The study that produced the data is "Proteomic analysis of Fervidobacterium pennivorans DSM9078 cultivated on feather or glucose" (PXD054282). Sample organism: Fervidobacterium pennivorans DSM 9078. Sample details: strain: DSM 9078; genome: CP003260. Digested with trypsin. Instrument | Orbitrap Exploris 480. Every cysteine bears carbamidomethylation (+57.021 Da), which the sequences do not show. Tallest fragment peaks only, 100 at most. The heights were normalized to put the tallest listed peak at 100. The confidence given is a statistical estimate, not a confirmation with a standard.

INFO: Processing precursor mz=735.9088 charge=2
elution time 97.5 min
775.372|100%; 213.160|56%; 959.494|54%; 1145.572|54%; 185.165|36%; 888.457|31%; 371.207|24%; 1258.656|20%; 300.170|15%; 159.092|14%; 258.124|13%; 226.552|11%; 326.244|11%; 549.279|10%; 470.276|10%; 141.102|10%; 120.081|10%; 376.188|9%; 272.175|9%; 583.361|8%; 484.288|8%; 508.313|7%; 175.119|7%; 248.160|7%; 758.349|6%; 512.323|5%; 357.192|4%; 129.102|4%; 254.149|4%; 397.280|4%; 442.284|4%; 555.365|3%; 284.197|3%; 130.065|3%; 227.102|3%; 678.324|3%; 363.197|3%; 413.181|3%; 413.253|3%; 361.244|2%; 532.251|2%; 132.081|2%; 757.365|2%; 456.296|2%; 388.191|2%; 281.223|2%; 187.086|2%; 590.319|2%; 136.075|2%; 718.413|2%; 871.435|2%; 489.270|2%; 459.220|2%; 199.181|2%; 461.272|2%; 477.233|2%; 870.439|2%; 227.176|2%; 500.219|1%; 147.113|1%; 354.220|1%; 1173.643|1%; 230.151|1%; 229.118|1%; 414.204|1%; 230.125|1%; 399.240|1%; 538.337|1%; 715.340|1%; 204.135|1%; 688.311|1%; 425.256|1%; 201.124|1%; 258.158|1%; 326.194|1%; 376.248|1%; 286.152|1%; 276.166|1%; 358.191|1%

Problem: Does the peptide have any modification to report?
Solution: No, nothing to report.

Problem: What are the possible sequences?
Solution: VIIWAIPEWSTR (0.99)

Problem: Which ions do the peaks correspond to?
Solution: 159.092 = imm. W | 175.119 = y1 | 185.165 = a2 | 199.181 = int. II-CO | 213.160 = b2 | 227.102 = int. PE | 227.176 = int. II | 258.124 = int. WA | 258.158 = y2-H2O | 272.175 = int. IW-CO | 276.166 = y2 | 300.170 = int. IW | 326.244 = b3 | 363.197 = y3 | 371.207 = int. IWA | 388.191 = y6++ | 413.181 = int. PEW | 413.253 = int. IIW | 512.323 = b4 | 532.251 = y4-NH3 | 549.279 = y4 | 555.365 = a5 | 583.361 = b5 | 678.324 = y5 | 757.365 = y6-H2O | 758.349 = y6-NH3 | 775.372 = y6 | 870.439 = y7-H2O | 871.435 = y7-NH3 | 888.457 = y7 | 959.494 = y8 | 1145.572 = y9 | 1258.656 = y10

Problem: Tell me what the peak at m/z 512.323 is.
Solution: The peak at m/z 512.323 is b4: the first 4 residues (VIIW), charge 1+.

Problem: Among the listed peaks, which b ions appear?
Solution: b2, b3, b4 and b5.